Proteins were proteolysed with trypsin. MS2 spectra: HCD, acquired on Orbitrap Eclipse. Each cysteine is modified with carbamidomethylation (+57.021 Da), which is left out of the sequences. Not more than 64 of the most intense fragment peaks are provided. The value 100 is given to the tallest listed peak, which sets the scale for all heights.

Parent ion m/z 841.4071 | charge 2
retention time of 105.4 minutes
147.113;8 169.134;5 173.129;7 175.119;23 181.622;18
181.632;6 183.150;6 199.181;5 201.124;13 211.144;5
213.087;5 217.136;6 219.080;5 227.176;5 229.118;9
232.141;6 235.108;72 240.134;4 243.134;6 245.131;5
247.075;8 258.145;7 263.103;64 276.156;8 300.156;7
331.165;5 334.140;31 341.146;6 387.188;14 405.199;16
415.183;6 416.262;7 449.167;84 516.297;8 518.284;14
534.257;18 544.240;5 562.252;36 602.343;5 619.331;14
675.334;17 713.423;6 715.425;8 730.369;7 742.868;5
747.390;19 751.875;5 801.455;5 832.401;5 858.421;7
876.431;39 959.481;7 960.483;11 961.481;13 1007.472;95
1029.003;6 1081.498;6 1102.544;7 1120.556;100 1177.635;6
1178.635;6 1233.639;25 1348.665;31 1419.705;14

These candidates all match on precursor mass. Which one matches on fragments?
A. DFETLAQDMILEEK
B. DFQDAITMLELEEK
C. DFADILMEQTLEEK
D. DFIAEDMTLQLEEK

Option C: DFADILMEQTLEEK.

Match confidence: near certain
Fragment matches:
- y1, 147.113
- y2, 276.156
- y3, 405.199
- y4, 518.284
- y5, 619.331
- y6, 747.390
- y7, 876.431
- y8, 1007.472
- y9, 1120.556
- y10, 1233.639
- y11, 1348.665
- y12, 1419.705
- b2, 263.103
- b3, 334.140
- b4, 449.167
- b5, 562.252
- b6, 675.334
- y2-H2O, 258.145
- y3-H2O, 387.188
- y6-NH3, 730.369
- y7-H2O, 858.421
- y9-H2O, 1102.544
- b5-H2O, 544.240
- a2, 235.108
- a5, 534.257
- precursor-H2O++, 832.401
- IL-CO internal, 199.181
- DI-CO internal, 201.124
- LM-CO internal, 217.136
- IL internal, 227.176
- DI internal, 229.118
- LE internal, 243.134
- LM internal, 245.131
- ADI internal, 300.156